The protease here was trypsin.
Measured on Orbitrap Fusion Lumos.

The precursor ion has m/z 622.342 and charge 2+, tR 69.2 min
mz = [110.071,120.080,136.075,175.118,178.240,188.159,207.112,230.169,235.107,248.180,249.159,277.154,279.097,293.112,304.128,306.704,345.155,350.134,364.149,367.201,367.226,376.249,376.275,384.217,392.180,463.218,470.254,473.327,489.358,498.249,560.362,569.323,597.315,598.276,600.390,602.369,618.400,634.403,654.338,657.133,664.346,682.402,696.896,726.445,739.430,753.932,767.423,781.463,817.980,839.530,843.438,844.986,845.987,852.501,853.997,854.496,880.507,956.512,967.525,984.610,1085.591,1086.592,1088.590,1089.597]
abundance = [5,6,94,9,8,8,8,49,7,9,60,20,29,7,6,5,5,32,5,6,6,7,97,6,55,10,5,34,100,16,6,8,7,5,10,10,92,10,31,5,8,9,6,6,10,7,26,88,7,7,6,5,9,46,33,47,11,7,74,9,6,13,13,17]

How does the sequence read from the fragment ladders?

The precursor m/z of 622.342 at charge 2+ translates to a neutral mass of 1242.669 Da.

y series read C-terminus first; origin at water plus a proton (19.018):
y1 376.275: +357.257 = K(+229.16)
y2 489.358: +113.083 = L/I
y3 618.400: +129.042 = E
y4 781.463: +163.063 = Y
y5 852.501: +71.038 = A
y6 967.525: +115.024 = D
Subtracting the last y ion from MH+: 276.15 = a gap that may be L/I + Y (this step gives no order)

The b series is read from the N-terminus and starts from a proton (1.007):
b2 277.154: +276.147 = a gap that may be L/I + Y (this step gives no order)
b3 392.180: +115.026 = D
b4 463.218: +71.038 = A

Partial sequence: [gap 276.147]DAYELK[TMT6plex]. Leu and Ile weigh the same, so both are written L.

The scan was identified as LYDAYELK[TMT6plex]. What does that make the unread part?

276.147 = LY (calculated 276.147)
Total: 1242.670 Da calculated, 1242.669 Da from the precursor.

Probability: 99%
Ions assigned:
ion	m/z
Imm-Y	136.075
internal AY-CO	207.112
cleaved tag	230.169
internal AY	235.107
a2	249.159
b2	277.154
internal YD	279.097
internal YE	293.112
internal YDA	350.134
internal AYE	364.149
y1	376.275
b3	392.180
b4	463.218
y2	489.358
y3-H2O	600.390
y3	618.400
y4	781.463
y5	852.501
y6	967.525